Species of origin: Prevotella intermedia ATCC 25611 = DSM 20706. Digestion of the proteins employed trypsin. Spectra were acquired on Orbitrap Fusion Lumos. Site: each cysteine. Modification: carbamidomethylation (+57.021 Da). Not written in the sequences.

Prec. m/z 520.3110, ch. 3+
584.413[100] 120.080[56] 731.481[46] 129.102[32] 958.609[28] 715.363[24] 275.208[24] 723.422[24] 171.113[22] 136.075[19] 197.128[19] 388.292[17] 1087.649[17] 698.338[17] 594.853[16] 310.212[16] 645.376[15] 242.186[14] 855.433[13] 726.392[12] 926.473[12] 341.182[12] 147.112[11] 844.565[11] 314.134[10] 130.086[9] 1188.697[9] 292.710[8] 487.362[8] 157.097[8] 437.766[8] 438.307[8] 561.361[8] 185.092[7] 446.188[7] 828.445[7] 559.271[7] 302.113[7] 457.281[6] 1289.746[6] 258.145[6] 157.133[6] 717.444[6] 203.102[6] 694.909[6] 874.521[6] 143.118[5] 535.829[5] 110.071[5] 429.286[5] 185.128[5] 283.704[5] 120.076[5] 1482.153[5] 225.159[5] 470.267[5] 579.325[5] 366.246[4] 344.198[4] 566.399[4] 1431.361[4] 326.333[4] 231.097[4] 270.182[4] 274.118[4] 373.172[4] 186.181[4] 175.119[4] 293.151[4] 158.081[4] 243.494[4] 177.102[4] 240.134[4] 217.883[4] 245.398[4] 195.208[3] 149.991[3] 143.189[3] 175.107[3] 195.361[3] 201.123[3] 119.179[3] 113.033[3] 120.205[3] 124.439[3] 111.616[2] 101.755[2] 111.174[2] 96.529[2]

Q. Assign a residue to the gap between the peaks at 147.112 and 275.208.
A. Spacing 128.096 -> lysine (K), residue mass 128.095.

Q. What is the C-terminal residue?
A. Lysine, K.

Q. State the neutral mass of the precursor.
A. It comes to 1557.911 Da, via (m/z − 1.00728) × 3.

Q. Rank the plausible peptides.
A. IGVTTENIFPVIKK 0.99

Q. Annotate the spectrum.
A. y1 +K = 147.112 | y2 +K = 275.208 | y3 +I = 388.292 | y4 +V = 487.362 | y5 +P = 584.413 | y5^2 = 292.710 | y6 +F = 731.481 | y6^2 = 366.246 | y7 +I = 844.565 | y8 +N = 958.609 | y9 +E = 1087.649 | y10 +T = 1188.697 | y10^2 = 594.853 | y11 +T = 1289.746 | y11^2 = 645.376 | y12^2 +V = 694.909 | y13^2 +G = 723.422 | b2 +IG = 171.113 | b3 +V = 270.182 | b7 = 715.363 | b8 +I = 828.445 | y1-H2O = 129.102 | y1-NH3 = 130.086 | b7-NH3 = 698.338 | a2 = 143.118 | a3 = 242.186 | internal GV = 157.097 | internal TT-CO = 175.107 | internal TT-H2O = 185.092 | internal PV = 197.128 | internal VT = 201.123 | internal TT = 203.102 | internal TE = 231.097 | internal GVT-H2O = 240.134 | internal GVT = 258.145 | internal PVI = 310.212 | internal FPV = 344.198 | internal PVIK = 438.307 | internal TTEN = 446.188 | internal IFPV = 457.281 | Imm-F = 120.080
Probably mixed in: IAEFGTVFR (2+), giving y1 = 175.119 | b2 = 185.128 | y5 = 579.325 | y6 = 726.392 | y7 = 855.433 | y8 = 926.473